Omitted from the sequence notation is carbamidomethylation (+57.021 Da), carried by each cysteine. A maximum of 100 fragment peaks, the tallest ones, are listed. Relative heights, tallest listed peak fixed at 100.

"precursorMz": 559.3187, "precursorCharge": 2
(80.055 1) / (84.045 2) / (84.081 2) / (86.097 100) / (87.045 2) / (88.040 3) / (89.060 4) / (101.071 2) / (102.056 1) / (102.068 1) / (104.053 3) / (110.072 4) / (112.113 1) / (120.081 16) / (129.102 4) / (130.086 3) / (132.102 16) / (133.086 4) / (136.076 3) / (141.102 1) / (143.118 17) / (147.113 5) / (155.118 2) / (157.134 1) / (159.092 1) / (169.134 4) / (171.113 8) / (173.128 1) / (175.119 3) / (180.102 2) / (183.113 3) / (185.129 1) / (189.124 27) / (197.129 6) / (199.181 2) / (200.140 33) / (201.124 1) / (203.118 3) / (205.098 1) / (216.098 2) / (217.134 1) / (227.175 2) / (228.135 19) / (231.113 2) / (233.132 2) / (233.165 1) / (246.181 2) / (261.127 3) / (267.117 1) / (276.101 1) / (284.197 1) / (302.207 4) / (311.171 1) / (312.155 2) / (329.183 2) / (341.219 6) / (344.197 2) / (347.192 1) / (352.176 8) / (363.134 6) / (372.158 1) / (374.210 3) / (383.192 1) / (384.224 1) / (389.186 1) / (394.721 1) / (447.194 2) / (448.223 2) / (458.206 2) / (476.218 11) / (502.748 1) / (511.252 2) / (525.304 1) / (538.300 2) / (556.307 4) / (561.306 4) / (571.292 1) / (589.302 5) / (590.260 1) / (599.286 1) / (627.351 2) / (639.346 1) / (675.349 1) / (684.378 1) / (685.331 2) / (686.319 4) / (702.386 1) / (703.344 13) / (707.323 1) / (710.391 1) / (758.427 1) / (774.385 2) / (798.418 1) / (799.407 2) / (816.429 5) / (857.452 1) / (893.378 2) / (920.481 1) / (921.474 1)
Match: NIISQM(+15.99)ILGL
Probability: 0.99
PTMs: oxidation on M6
Monoisotopic mass: 1116.6213 Da
Precursor mass error: +1.4 ppm
Explained intensity: 65%
Cleavages seen: 7 of 9
Protein: Acyl-CoA dehydrogenase (H16_A1067, Q0KCR3)
Residues whose order the peaks leave open: N1-I2, S4-Q5
Matched peaks:
84.045 imm(Q-NH3)
86.097 imm(L/I)
101.071 imm(Q)
104.053 imm(M)
132.102 y1
171.113 y2-H2O
173.128 internal-IS-CO
183.113 internal-IS-H2O
189.124 y2
199.181 internal-II-CO
200.140 a2
201.124 internal-IS
216.098 internal-SQ
227.175 internal-II
228.135 b2
233.132 internal-M(+15.99)I-CO
261.127 internal-M(+15.99)I
276.101 internal-QM(+15.99)
284.197 y3-H2O
302.207 y3
311.171 internal-ISQ-H2O
329.183 internal-ISQ
341.219 b3
363.134 internal-SQM(+15.99)
374.210 internal-M(+15.99)IL
389.186 internal-QM(+15.99)I
476.218 internal-ISQM(+15.99)
538.300 b5-H2O
556.307 b5
639.346 b6-CH4SO
675.349 a6
685.331 b6-H2O
686.319 b6-NH3
703.344 b6
798.418 b7-H2O
799.407 b7-NH3
816.429 b7

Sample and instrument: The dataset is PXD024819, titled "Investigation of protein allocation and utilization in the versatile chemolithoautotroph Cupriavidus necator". Taxon: Cupriavidus necator H16. The sample: strain: H16 (DSM 428); genome: GCA_000009285.2; material: whole cells; setting: chemostat steady state; medium: minimal medium, ammonium limitation (fructose carbon source); dilution rate: 0.25 per hour. Peptides were produced with trypsin as the protease. The fragmentation method was HCD, and the measurements were made on Q Exactive HF.